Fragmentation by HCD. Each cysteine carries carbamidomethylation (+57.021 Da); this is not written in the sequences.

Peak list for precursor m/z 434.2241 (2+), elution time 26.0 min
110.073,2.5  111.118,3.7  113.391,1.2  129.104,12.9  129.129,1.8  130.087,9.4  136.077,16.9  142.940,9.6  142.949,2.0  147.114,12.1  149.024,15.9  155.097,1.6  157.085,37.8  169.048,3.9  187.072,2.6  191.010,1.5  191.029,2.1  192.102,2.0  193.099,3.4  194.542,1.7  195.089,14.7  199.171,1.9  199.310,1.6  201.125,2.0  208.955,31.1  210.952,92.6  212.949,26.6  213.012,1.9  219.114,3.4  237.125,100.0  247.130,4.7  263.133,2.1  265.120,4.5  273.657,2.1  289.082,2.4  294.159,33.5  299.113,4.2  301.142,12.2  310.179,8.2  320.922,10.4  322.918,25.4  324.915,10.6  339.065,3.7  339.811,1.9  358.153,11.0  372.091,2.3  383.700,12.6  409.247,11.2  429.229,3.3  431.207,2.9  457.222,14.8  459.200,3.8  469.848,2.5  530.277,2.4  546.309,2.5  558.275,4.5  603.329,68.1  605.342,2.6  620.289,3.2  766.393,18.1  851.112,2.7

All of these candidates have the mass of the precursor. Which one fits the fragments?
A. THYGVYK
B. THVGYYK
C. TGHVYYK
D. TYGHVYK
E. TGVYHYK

TYGHVYK, option D.

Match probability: 99%
Labelled peaks: [(110.073, "H immonium"), (129.104, "y1-18"), (130.087, "y1-17"), (136.077, "Y immonium"), (147.114, "y1"), (237.125, "a2"), (265.120, "b2"), (273.657, "y4(2+)"), (294.159, "internal GHV"), (310.179, "y2"), (358.153, "internal YGH"), (383.700, "y6(2+)"), (409.247, "y3"), (431.207, "a4"), (457.222, "internal YGHV"), (459.200, "b4"), (530.277, "a5"), (546.309, "y4"), (558.275, "b5"), (603.329, "y5"), (766.393, "y6")]